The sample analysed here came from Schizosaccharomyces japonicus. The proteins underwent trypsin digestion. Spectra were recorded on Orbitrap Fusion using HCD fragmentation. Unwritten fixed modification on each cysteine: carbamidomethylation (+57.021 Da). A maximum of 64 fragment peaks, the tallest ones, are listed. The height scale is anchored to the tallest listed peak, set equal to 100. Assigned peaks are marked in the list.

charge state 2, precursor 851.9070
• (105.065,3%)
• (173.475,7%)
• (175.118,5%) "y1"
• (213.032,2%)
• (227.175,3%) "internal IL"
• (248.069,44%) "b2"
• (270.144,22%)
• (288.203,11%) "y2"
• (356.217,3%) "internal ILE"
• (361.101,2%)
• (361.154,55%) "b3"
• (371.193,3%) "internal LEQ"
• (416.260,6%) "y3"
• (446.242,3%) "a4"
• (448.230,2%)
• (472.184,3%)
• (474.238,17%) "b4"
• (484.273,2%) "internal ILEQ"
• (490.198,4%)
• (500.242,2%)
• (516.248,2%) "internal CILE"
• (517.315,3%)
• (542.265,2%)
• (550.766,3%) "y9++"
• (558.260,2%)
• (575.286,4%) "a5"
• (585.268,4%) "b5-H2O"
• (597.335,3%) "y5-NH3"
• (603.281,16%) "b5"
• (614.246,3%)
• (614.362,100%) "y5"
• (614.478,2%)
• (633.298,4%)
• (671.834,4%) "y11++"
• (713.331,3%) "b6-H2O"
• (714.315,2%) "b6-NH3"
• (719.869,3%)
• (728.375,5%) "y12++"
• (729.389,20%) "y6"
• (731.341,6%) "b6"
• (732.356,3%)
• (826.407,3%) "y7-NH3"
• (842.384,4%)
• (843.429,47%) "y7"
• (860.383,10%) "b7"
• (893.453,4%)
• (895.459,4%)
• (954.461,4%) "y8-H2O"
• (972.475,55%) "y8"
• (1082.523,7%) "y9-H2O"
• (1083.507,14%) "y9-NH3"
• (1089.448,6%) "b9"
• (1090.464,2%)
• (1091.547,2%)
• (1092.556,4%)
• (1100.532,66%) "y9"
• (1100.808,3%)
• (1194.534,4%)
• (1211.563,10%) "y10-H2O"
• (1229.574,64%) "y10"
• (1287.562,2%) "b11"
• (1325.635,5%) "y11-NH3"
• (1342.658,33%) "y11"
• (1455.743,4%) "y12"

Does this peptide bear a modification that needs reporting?
None.

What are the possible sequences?
SCILEQENDPTQLR (confident, 99%)